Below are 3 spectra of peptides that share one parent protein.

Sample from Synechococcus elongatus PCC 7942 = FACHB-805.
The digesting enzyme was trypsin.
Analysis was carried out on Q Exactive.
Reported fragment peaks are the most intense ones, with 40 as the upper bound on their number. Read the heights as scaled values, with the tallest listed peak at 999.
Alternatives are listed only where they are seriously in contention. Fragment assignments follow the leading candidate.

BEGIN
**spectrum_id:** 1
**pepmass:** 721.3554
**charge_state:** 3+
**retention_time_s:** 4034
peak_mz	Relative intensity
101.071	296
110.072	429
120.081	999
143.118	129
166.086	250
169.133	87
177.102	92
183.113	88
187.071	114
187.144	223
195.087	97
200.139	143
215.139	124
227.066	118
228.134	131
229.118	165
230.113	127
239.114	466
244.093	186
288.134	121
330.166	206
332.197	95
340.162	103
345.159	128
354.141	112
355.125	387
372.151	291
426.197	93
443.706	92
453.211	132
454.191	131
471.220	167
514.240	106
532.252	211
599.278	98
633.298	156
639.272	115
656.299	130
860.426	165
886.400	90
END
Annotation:
* 166.086 = y1 +F
* 532.252 = y4 +HTQ
* 633.298 = y5 +T
* 860.426 = y7 +NI
* 244.093 = b2 +QD
* 372.151 = b3 +Q
* 471.220 = b4 +V
* 599.278 = b5 +Q
* 656.299 = b6 +G
* 514.240 = y4-H2O
* 227.066 = b2-NH3
* 354.141 = b3-H2O
* 355.125 = b3-NH3
* 453.211 = b4-H2O
* 454.191 = b4-NH3
* 639.272 = b6-NH3
* 886.400 = b8-H2O
* 101.071 = a1
* 187.071 = DA internal
* 187.144 = TL-CO internal
* 200.139 = QV-CO internal
* 215.139 = TL internal
* 228.134 = QV internal
* 229.118 = LD internal
* 230.113 = TQ internal
* 239.114 = TH internal
* 330.166 = TLD internal
* 340.162 = THT internal
* 110.072 = immonium H
* 120.081 = immonium F
Hits:
#1 QDQVQGFTLDAVNITHTQF - firm

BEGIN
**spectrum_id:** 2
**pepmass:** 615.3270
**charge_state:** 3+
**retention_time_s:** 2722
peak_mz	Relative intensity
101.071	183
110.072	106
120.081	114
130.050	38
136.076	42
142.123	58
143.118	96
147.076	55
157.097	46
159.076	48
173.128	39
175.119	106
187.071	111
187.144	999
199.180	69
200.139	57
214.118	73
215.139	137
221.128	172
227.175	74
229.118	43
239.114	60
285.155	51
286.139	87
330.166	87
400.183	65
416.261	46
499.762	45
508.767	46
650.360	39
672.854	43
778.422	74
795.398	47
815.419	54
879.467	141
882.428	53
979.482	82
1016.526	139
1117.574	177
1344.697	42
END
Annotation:
* 175.119 = y1 +R
* 650.360 = y5
* 778.422 = y6 +Q
* 879.467 = y7 +T
* 1016.526 = y8 +H
* 508.767 = y8 2+
* 1117.574 = y9 +T
* 1344.697 = y11 +NI
* 672.854 = y11 2+
* 815.419 = y14 2+ +DAV
* 215.139 = b2 +TL
* 330.166 = b3 +D
* 499.762 = y8-H2O 2+
* 187.144 = a2
* 159.076 = DA-CO internal
* 187.071 = DA internal
* 214.118 = VN internal
* 229.118 = LD internal
* 239.114 = TH internal
* 285.155 = AVN internal
* 286.139 = DAV internal
* 400.183 = DAVN internal
* 101.071 = immonium Q
* 110.072 = immonium H
* 120.081 = immonium F
Hits:
#1 TLDAVNITHTQFQTVR - firm

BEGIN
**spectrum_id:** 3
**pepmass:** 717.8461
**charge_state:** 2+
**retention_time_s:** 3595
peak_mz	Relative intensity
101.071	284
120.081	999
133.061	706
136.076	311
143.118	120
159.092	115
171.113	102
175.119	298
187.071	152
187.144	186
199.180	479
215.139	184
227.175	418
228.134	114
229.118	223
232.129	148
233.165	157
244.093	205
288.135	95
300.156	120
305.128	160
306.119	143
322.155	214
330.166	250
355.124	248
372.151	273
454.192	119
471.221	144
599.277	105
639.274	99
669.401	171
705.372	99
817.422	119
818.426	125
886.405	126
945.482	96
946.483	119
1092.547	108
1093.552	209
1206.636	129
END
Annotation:
* 133.061 = y1 +N
* 232.129 = y2 +V
* 244.093 = b2 +QD
* 372.151 = b3 +Q
* 471.221 = b4 +V
* 599.277 = b5 +Q
* 355.124 = b3-NH3
* 454.192 = b4-NH3
* 639.274 = b6-NH3
* 886.405 = b8-H2O
* 101.071 = a1
* 143.118 = AV-CO internal
* 171.113 = AV internal
* 187.071 = DA internal
* 187.144 = TL-CO internal
* 215.139 = TL internal
* 228.134 = QV internal
* 229.118 = LD internal
* 300.156 = LDA internal
* 330.166 = TLD internal
* 120.081 = immonium F
Hits:
#1 QDQVQGFTLDAVN - firm

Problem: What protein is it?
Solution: DUF1400 domain-containing protein (Synpcc7942_0834, Q31Q04).

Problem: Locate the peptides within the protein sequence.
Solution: QDQVQGFTLDAVN (51-63), QDQVQGFTLDAVNITHTQF (51-69), TLDAVNITHTQFQTVR (58-73).

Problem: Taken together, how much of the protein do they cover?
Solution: 11% of the sequence (23 out of 217 residues).